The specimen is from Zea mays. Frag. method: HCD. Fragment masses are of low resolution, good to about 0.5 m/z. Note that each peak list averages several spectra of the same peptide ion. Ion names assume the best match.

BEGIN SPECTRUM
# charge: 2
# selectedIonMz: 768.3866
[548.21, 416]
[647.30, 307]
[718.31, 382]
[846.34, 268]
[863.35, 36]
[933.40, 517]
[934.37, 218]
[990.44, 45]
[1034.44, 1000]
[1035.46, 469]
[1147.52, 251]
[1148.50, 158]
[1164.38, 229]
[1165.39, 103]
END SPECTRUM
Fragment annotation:
m/z 548.21: y5+
m/z 647.30: y6+
m/z 718.31: y7+
m/z 846.34: y8+
m/z 933.40: y9+
m/z 1034.44: y10+
m/z 1147.52: y11+
m/z 934.37: y9+ isotope
m/z 1035.46: y10+ isotope
m/z 1148.50: y11+ isotope
Top hit: ATSEITSQAVTANSR 0.99
Chemical formula: C61H106N20O26 | Cleavages seen: 7 of 14 | Order taken from the database: A1-E4, T11-R15